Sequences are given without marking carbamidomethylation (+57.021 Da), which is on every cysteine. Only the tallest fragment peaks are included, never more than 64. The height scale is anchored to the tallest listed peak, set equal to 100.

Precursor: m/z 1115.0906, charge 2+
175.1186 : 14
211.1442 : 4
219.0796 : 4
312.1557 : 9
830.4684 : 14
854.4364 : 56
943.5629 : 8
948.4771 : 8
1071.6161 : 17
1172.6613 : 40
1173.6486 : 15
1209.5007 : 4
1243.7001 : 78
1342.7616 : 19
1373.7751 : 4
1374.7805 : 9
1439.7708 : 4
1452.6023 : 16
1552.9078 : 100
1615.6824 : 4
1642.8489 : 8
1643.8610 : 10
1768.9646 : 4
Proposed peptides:
1) EISMSEPLVATGAISQVEVLR (confidence 0.90)
Formula: C96H165N25O33S
Calculated mass: 2228.1722 Da
Explained intensity: 69%
Backbone bonds with an ion: 9 of 20
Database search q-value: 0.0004
From protein: Membrane fusion protein (MFP) family protein (PP_0166, Q88RG4)
Observed mass: 2228.167 Da
Residues whose order the peaks leave open: E1-M4, S5-E6, P7-L8, G12-A13, S15-L20
Annotated peaks:
- 1552.9078: y15
- 1243.7001: y12
- 1172.6613: y11
- 1342.7616: y13
- 1071.6161: y10
- 175.1186: y1
- 830.4684: y7
- 312.1557: b3-H2O
- 943.5629: y8
- 1768.9646: y17
- 211.1442: int. PL
- 219.0796: int. SM

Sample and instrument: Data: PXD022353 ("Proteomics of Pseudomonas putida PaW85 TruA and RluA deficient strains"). This one is from Pseudomonas putida KT2440. Conditions of this sample: strain: PaW85 (KT2440 isogenic); material: whole cells; genotype: truA deletion; medium: M9 glucose + casamino acids; time: mid-log phase. Proteins were subjected to digestion with trypsin. Mass spectrometer used: LTQ Orbitrap XL.